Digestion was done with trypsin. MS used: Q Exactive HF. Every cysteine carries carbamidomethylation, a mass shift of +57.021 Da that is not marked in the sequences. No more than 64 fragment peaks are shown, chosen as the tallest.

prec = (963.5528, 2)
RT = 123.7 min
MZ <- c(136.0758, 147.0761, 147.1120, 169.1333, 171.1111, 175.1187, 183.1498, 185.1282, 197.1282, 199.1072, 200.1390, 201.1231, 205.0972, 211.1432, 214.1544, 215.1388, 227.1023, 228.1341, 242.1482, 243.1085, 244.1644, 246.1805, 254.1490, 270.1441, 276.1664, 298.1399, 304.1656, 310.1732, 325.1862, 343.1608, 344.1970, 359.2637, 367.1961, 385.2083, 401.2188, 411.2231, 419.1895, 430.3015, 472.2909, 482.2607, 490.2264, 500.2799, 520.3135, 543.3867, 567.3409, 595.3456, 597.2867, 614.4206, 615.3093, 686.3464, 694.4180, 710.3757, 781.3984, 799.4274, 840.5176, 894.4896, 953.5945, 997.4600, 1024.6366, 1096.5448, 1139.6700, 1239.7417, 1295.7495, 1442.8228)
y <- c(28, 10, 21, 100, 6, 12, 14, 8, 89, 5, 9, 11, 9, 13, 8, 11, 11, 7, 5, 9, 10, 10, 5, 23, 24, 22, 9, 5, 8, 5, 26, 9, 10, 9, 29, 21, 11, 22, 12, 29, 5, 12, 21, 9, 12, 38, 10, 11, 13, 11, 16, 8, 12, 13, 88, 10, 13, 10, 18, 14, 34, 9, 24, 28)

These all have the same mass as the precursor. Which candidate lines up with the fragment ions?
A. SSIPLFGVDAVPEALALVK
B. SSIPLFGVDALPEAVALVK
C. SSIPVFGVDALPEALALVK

C

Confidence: 99%
Labelled peaks:
147.0761,a2+
147.1120,y1+
246.1805,y2+
270.1441,b3-H2O+
298.1399,int PEA
304.1656,int VFG
343.1608,int GVDA
344.1970,int PVF
359.2637,y3+
367.1961,b4-H2O+
385.2083,b4+
401.2188,int PVFG
411.2231,int ALPE
419.1895,int FGVD
430.3015,y4+
482.2607,int PEALA
543.3867,y5+
595.3456,int PEALAL
614.4206,y6+
615.3093,int PVFGVD
840.5176,y8+
953.5945,y9+
1024.6366,y10+
1139.6700,y11+
1295.7495,y13+
1442.8228,y14+